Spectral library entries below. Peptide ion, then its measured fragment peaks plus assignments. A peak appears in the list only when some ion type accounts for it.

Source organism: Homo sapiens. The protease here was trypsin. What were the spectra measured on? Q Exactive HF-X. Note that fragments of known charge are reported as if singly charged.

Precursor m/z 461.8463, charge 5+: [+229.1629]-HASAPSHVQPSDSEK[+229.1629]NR
- 101.071 5 [imm(Q)]
- 110.071 56 [imm(H)]
- 157.097 3 [internal-PS-CO]
- 175.119 10 [y(1)]
- 184.118 12 [b(1)^2]
- 185.092 4 [internal-PS]
- 219.637 5 [b(2)^2]
- 225.098 6 [internal-SH]
- 230.170 19 [intact tag]
- 237.135 3 [internal-HV]
- 322.151 5 [internal-PSH]
- 339.234 6 [a(1)]
- 367.229 36 [b(1)]
- 381.708 5 [b(6)-H2O^2]
- 421.217 5 [internal-PSHV]
- 438.267 6 [b(2)]
- 507.288 21 [b(3)-H2O]
- 525.298 27 [b(3)]
- 549.279 3 [internal-PSHVQ]
- 578.325 11 [b(4)-H2O]
- 596.335 21 [b(4)]
- 636.332 7 [y(9)-H2O^2]
- 646.420 6 [y(3)]
- 693.388 4 [b(5)]
- 762.406 9 [b(6)-H2O]
- 780.421 15 [b(6)]
- 862.494 37 [y(5)]
- 889.484 28 [a(7)]
- 899.468 11 [b(7)-H2O]
- 917.479 15 [b(7)]
- 977.520 7 [y(6)]
- 1064.553 22 [y(7)]
- 1143.588 10 [y(8)-H2O]
- 1161.606 100 [y(8)]
- 1272.640 33 [y(9)-NH3]
- 1289.665 12 [y(9)]
- 1388.732 17 [y(10)]
- 1525.791 10 [y(11)]
- 1612.823 5 [y(12)]
- 1709.878 7 [y(13)]
Estimated confidence: 0.99

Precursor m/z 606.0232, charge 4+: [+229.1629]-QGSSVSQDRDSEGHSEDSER
- 102.055 6 [imm(E)]
- 110.071 59 [imm(H)]
- 112.087 3 [imm(R-NH3)]
- 158.093 4 [y(1)-NH3]
- 167.093 4 [internal-GH-CO]
- 175.119 21 [y(1)]
- 195.088 5 [internal-GH]
- 216.098 18 [internal-SQ]
- 230.171 3 [intact tag]
- 244.093 8 [internal-QD]
- 358.229 3 [b(1)]
- 391.194 22 [y(3)]
- 415.251 3 [b(2)]
- 421.176 3 [y(7)-H2O^2]
- 502.282 4 [b(3)]
- 506.221 11 [y(4)]
- 571.305 4 [b(4)-H2O]
- 589.316 16 [b(4)]
- 635.263 18 [y(5)]
- 688.384 4 [b(5)]
- 722.297 47 [y(6)]
- 859.355 9 [y(7)]
- 1289.633 11 [b(10)]
- 1477.709 14 [a(12)]
- 1505.705 32 [b(12)]
- 1534.731 13 [a(13)]
- 1544.717 5 [b(13)-H2O]
- 1562.728 100 [b(13)]
- 1715.682 6 [y(15)-H2O]
- 1733.695 9 [y(15)]
- 1768.806 6 [b(15)-H2O]
- 2063.850 9 [y(19)]
- 2421.079 35 [prec]
Estimated confidence: 0.99